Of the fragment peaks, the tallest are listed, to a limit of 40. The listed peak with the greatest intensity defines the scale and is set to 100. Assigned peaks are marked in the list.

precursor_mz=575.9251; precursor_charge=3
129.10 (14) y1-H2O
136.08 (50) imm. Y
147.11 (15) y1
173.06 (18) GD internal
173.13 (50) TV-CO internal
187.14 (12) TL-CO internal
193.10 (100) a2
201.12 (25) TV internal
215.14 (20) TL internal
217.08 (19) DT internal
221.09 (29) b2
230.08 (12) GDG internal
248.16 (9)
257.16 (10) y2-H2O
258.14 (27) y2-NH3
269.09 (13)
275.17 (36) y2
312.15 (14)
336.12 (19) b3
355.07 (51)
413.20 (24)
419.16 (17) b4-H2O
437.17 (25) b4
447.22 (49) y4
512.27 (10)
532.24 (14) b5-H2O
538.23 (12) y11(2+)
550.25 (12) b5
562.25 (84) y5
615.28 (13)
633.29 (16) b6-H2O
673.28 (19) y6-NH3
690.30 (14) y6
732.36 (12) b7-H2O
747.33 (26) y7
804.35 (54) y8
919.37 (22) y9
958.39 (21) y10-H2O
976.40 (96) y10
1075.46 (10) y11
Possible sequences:
1. GYDTLTVGDGGQDGDQK (confidence 0.99)
PTMs: none; Theoretical neutral mass: 1724.7489 Da; Precursor mass error: +2.6 ppm; Bond coverage: 14 of 16; Source protein: CUB and sushi domain-containing protein 2 (CSMD2, Q7Z408); Position in protein: 456-472; Neutral mass: 1724.753 Da; Stretches of unproven order: G1-Y2, G14-D15

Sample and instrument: Sample: Homo sapiens. Digest: trypsin. These are HCD spectra.